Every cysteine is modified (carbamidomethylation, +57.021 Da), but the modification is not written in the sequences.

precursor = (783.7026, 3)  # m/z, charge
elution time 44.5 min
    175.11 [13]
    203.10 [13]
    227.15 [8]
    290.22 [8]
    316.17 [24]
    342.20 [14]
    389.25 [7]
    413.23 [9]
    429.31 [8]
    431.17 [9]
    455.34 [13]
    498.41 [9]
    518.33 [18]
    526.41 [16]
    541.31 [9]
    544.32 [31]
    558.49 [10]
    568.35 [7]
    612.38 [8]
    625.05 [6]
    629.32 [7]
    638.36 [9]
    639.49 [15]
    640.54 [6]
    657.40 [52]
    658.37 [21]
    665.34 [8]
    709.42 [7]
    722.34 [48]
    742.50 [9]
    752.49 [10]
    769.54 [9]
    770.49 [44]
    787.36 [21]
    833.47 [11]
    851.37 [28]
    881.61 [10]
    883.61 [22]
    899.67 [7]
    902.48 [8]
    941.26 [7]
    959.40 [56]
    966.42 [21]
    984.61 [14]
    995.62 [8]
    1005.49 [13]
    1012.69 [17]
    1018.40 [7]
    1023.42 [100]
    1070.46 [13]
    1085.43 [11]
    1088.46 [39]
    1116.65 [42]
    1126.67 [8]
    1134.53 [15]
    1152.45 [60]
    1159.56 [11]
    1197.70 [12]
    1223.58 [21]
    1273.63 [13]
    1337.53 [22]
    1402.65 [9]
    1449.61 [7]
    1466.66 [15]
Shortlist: {"MALLDILLENAEGDEGM(ox)EVDR": 0.99}
Modified residues: oxidation on M17 | Precursor error: -0.7 ppm | Explained intensity: 67% | Cleavages seen: 19 of 20
Explained peaks: [(1023.42, "y9"), (1152.45, "y10"), (657.40, "b6"), (722.34, "y6"), (770.49, "b7"), (1088.46, "b20++"), (544.32, "b5"), (851.37, "y7"), (316.17, "b3"), (883.61, "b8"), (1337.53, "y12"), (966.42, "y8"), (1223.58, "y11"), (658.37, "b6 iso1"), (518.33, "y4"), (1012.69, "b9"), (1466.66, "y13"), (639.49, "b6-H2O"), (984.61, "a9"), (203.10, "b2"), (1005.49, "y9-H2O"), (175.11, "y1"), (1197.70, "b11"), (833.47, "y7-H2O"), (752.49, "b7-H2O"), (742.50, "a7"), (290.22, "y2"), (665.34, "y5"), (612.38, "y11++"), (429.31, "b4"), (1126.67, "b10"), (1449.61, "y13-NH3"), (389.25, "y3"), (629.32, "a6"), (640.54, "b6-H2O iso1")]

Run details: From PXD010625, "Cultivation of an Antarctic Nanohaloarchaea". Proteolytic enzyme: trypsin. Instrument of acquisition: Orbitrap Fusion Lumos. Low-resolution MS/MS; allow 0.5 m/z on fragment masses.